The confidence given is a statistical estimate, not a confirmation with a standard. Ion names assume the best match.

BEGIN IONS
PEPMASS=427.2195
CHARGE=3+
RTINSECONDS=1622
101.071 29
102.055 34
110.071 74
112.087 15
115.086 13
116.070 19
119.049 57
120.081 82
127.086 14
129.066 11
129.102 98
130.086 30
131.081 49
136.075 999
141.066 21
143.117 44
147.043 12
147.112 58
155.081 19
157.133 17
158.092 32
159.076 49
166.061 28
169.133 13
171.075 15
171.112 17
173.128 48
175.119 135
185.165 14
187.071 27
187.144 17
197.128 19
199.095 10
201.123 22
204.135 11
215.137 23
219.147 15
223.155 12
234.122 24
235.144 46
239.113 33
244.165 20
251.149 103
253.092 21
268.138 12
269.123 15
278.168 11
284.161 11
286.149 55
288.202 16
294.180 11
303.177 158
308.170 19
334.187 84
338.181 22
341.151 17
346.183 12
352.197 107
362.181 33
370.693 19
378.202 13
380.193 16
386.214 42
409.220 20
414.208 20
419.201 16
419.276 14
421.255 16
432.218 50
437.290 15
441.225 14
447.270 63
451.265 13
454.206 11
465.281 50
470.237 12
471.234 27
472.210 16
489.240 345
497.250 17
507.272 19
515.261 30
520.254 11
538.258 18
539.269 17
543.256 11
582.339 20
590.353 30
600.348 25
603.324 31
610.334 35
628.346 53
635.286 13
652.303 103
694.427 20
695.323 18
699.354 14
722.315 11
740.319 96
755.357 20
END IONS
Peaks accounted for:
175.119,y(1)
303.177,y(2)
432.218,y(3)
489.240,y(4)
652.303,y(5)
251.149,b(2)
352.197,b(3)
465.281,b(4)
628.346,b(5)
158.092,y(1)-NH3
286.149,y(2)-NH3
414.208,y(3)-H2O
471.234,y(4)-H2O
472.210,y(4)-NH3
334.187,b(3)-H2O
447.270,b(4)-H2O
610.334,b(5)-H2O
223.155,a(2)
600.348,a(5)
159.076,internal GE-CO
187.071,internal GE
187.144,internal TI-CO
197.128,internal TI-H2O
215.137,internal TI
239.113,internal HT
378.202,internal TIY
515.261,internal HTIY
101.071,imm. Q
102.055,imm. E
110.071,imm. H
112.087,imm. R-NH3
136.075,imm. Y
Best match: IHTIYYGEQR (99%)
Mods: none
Chemical formula: C58H86N16O17
Intensity explained: 64%
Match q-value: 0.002
Taxon: Homo sapiens
Measured neutral mass: 1278.637 Da
Termini: one end was not made by the enzyme
Order not fixed by the main ion series: I1-H2

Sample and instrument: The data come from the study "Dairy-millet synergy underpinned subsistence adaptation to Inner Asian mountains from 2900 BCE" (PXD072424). Sample origin: Homo sapiens. Sample details: material: dental calculus; extract: EDTA demineralization, FASP tryptic digest. Digestion was done with trypsin. Note that the instrument was Q Exactive HF.